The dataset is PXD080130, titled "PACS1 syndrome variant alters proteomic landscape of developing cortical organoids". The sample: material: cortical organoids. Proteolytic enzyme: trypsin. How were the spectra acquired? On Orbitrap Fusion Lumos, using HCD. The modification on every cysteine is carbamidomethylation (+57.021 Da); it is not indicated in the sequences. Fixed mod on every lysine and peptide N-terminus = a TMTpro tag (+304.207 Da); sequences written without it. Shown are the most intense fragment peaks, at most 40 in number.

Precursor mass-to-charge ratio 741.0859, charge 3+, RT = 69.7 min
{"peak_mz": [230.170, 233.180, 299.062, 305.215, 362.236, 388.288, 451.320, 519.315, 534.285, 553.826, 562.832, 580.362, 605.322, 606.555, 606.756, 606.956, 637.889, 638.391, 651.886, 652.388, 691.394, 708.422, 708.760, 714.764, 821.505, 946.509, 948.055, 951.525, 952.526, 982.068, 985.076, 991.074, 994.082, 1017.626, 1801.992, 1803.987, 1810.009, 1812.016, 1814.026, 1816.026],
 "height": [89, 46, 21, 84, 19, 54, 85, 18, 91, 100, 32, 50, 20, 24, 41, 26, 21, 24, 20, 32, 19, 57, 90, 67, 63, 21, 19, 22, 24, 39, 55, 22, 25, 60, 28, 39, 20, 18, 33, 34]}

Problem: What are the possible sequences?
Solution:
#1 GGDAKS(+79.97)PVLQEK: confident

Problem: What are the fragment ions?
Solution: 553.826 b6-H3PO4^2, 534.285 b3, 451.320 y1, 305.215 whole tag, 821.505 y4, 1017.626 y6, 708.422 y3, 580.362 y2, 605.322 b4, 651.886 b8-H3PO4^2, 691.394 y3-NH3, 362.236 b1, 519.315 b5^2

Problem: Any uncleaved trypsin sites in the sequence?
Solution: The missed-cleavage count is 1, with no cut after K5.